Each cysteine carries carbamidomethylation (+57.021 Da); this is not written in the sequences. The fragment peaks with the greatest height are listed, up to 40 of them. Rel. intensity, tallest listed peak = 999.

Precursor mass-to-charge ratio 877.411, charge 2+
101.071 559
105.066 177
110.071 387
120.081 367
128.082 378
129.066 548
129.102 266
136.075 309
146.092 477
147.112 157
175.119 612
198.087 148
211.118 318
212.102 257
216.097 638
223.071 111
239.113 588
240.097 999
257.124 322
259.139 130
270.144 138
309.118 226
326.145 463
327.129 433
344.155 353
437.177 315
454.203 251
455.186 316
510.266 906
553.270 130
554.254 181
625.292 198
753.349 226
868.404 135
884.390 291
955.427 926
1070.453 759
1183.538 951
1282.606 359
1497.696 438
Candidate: QQSQVLDAMQDSFTR (confidence 99%)
Modified residues: none; Explained intensity: 74%; Backbone bonds with an ion: 11 of 14; Species: Rattus norvegicus
Annotation:
240.097,b2-NH3
1183.538,y10
955.427,y8
510.266,y4
1070.453,y9
216.097,int. QS
175.119,y1
239.113,b2-H2O
101.071,a1
326.145,b3-H2O
1497.696,y13
327.129,b3-NH3
120.081,Imm-F
1282.606,y11
344.155,b3
257.124,b2
455.186,b4-NH3
884.390,y7
454.203,b4-H2O
753.349,y6
625.292,y5
554.254,b5-NH3
198.087,int. QS-H2O
868.404,p-H2O^2+
259.139,y2-NH3
553.270,b5-H2O

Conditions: Source species: Rattus norvegicus. The sample: method: nanoLC-MS/MS, data-dependent acquisition, label-free. The peptides come from proteins digested with trypsin.